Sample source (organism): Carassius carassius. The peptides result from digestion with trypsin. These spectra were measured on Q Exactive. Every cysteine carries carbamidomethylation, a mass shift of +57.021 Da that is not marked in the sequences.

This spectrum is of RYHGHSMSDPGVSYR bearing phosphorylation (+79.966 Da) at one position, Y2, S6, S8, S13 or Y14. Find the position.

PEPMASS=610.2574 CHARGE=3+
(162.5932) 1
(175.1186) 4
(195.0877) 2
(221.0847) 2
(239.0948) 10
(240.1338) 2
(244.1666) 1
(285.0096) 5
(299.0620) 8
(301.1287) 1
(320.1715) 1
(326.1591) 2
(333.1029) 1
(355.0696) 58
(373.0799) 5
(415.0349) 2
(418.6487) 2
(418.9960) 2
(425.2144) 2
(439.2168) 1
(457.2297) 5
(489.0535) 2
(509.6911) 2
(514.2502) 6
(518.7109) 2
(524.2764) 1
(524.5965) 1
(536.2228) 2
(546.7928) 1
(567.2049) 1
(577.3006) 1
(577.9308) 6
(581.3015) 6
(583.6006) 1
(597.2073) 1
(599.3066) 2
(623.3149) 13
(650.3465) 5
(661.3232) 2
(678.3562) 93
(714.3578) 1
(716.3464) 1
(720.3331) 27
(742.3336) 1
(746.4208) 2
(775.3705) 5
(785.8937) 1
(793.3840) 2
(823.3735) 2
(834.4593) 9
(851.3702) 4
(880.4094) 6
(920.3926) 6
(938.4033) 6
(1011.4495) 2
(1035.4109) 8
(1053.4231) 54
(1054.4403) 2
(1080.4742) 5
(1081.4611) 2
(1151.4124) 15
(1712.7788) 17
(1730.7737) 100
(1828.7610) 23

The site is S6, that is, RYHGHS(ph)MSDPGVSYR. Fits S6, not S8: y8 at 880.4094 and y9 at 1011.4495. Take b5(2+) at 326.1591, b3 at 457.2297 and b4 at 514.2502: this evidence fits S6 and not Y2. Placement on S6 fits y6 at 678.3562, y8 at 880.4094 and b9 at 1151.4124; placement on S13 does not.

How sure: 99%
Interpreted peaks: y1 = 175.1186; y3 = 425.2144; y4 = 524.2764; y5 = 581.3015; y6 = 678.3562; y7 = 793.3840; y8 = 880.4094; y9 = 1011.4495; b2 = 320.1715; b3 = 457.2297; b4 = 514.2502; b5(2+) = 326.1591; b9 = 1151.4124; y6-NH3 = 661.3232; y7-H2O = 775.3705; y10-H3PO4 = 1080.4742; b3-H2O = 439.2168; b6-H3PO4 = 720.3331; b7-H3PO4 = 851.3702; b8-H3PO4 = 938.4033; b8-H2O(2+) = 509.6911; b9-H3PO4 = 1053.4231; b9-H2O(2+) = 567.2049; parent = 1828.7610; internal HG = 195.0877; internal YH = 301.1287